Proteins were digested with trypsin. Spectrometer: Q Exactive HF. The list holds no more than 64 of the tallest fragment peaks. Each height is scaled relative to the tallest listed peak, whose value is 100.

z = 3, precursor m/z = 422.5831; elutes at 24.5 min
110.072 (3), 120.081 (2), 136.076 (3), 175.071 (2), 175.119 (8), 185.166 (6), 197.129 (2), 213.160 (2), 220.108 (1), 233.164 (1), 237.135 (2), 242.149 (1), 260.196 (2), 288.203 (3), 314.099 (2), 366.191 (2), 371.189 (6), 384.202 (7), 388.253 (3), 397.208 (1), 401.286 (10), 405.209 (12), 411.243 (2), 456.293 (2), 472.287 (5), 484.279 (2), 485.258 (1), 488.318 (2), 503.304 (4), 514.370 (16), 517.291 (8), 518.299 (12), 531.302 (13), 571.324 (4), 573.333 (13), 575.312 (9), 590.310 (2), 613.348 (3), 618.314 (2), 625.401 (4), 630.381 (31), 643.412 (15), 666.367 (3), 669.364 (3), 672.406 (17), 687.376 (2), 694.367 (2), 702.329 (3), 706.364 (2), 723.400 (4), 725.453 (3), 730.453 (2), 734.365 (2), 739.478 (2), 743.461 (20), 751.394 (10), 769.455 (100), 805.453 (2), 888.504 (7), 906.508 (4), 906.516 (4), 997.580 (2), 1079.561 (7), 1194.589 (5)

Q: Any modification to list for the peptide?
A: Nope.

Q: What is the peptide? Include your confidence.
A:
#1 IFVHPVAEVVR [0.99]

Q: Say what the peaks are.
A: 110.072: imm(H); 120.081: imm(F); 175.119: y1; 233.164: a2; 384.202: internal-FVH; 397.208: internal-PVAE; 484.279: y4-18; 503.304: y9^2+; 573.333: y5; 672.406: y6; 769.455: y7; 888.504: y8-18; 906.516: y8
Probably mixed in: LRFNYGITER [z=3] - 405.209: y3; 531.302: b4; 575.312: y5; 694.367: b5